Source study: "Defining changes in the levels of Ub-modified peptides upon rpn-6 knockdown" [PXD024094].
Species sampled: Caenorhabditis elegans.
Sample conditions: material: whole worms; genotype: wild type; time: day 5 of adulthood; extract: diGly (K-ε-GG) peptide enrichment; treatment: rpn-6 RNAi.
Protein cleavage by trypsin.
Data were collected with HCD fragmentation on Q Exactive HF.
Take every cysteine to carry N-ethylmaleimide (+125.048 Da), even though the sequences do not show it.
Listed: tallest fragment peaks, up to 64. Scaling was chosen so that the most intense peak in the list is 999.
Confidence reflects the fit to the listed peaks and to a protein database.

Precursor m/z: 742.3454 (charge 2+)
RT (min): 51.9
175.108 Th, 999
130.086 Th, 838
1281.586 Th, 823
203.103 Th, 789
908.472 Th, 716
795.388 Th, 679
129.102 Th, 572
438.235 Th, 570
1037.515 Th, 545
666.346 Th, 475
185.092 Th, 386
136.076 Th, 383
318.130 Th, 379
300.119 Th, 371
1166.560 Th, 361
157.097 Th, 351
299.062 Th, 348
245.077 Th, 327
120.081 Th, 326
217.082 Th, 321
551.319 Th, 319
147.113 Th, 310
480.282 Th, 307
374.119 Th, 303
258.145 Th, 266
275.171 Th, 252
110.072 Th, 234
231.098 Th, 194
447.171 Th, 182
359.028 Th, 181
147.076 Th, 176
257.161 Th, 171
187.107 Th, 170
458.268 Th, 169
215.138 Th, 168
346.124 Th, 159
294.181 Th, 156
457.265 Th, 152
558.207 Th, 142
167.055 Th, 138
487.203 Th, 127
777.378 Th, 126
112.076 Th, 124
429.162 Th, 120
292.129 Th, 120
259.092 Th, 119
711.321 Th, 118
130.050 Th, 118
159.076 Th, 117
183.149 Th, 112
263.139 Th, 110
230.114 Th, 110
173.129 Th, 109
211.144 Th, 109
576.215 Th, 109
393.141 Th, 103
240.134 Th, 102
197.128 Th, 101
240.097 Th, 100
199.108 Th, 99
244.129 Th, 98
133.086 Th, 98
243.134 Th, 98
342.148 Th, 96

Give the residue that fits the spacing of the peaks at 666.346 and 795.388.
The residue mass of glutamate (E) is 129.043, which matches the gap of 129.042.

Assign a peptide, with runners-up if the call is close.
TTDEELEDLYQK
Probability: 0.99
Other candidates: none in contention

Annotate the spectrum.
m/z 147.113: y1
m/z 275.171: y2
m/z 438.235: y3
m/z 551.319: y4
m/z 666.346: y5
m/z 795.388: y6
m/z 908.472: y7
m/z 1037.515: y8
m/z 1166.560: y9
m/z 1281.586: y10
m/z 203.103: b2
m/z 318.130: b3
m/z 447.171: b4
m/z 576.215: b5
m/z 129.102: y1-H2O
m/z 130.086: y1-NH3
m/z 257.161: y2-H2O
m/z 258.145: y2-NH3
m/z 777.378: y6-H2O
m/z 185.092: b2-H2O
m/z 300.119: b3-H2O
m/z 429.162: b4-H2O
m/z 558.207: b5-H2O
m/z 175.108: a2
m/z 215.138: internal EL-CO
m/z 217.082: internal TD
m/z 231.098: internal EE-CO
m/z 243.134: internal EL
m/z 245.077: internal DE
m/z 259.092: internal EE
m/z 292.129: internal YQ
m/z 346.124: internal TDE
m/z 374.119: internal DEE
m/z 487.203: internal DEEL
m/z 136.076: immonium Y

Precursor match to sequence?
The calculated value is m/z 742.3436, and the resulting error is +2.5 ppm.

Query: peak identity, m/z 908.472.
The peak at m/z 908.472 comes from y7, that is, the last 7 residues (LEDLYQK), charge 1+.

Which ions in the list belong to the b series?
b2, b3, b4 and b5.